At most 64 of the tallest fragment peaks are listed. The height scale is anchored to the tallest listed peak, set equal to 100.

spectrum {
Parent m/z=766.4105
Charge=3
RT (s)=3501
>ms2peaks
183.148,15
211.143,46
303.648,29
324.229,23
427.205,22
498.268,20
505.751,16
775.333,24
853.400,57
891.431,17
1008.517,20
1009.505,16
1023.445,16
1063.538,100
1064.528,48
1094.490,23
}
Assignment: ALHEAGSGSVVLLPLPEEPPER, about even
Measured neutral mass: 2296.210 Da
Matched peaks:
1063.538  y9
853.400  y7
211.143  LP internal
324.229  LLP internal
427.205  y7^2+
498.268  y4
1008.517  b11
891.431  b10-H2O
183.148  LP-CO internal

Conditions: Sample species: Amycolatopsis mediterranei S699. The sample: material: cells. Protease used: trypsin. Acquired on Q Exactive.